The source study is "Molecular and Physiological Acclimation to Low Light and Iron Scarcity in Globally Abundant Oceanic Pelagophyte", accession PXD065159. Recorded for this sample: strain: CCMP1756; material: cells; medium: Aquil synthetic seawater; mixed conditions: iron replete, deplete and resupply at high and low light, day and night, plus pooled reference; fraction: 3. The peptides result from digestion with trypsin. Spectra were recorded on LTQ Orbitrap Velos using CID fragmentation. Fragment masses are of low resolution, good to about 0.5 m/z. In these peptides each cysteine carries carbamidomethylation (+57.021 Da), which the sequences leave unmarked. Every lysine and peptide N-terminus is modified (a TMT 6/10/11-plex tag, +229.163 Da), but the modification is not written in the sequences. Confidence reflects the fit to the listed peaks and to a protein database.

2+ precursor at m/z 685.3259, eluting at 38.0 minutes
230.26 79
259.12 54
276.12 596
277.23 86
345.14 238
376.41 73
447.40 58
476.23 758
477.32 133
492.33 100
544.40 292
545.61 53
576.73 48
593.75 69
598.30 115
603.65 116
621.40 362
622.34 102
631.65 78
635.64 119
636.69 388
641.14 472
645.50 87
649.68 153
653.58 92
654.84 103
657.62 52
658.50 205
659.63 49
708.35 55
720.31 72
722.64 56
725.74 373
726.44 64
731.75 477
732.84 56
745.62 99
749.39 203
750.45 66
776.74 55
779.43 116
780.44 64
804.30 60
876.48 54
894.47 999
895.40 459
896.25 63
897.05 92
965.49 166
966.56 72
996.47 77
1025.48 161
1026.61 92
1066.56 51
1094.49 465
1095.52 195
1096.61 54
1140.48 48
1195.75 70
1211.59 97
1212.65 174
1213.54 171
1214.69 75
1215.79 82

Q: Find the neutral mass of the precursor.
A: Multiplying (m/z − 1.00728) by 2 gives a neutral mass of 1368.637 Da.

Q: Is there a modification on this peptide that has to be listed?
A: Negative.

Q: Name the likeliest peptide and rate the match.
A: DFESADAETR
Probability correct: 0.99
Other possibilities: none

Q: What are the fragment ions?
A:
894.47,b6
476.23,y4
276.12,y2
1094.49,b8
895.40,b6 isotope
621.40,b3
345.14,b1
749.39,y7
1095.52,b8 isotope
965.49,b7
1025.48,y9
477.32,y4 isotope
779.43,b5
622.34,b3 isotope
492.33,b2
1026.61,y9 isotope
966.56,b7 isotope
750.45,y7 isotope
780.44,b5 isotope
708.35,b4
259.12,y2-NH3
876.48,b6-H2O
1066.56,a8

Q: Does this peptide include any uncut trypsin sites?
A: No missed cleavages.

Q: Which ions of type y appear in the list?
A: y2, y4, y7 and y9.

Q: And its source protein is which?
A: Importin N-terminal domain-containing protein (PCAL00307_LOCUS1870, A0A7S3ZKT0), residues 377 to 386; it is shared, with other genes numbering 1.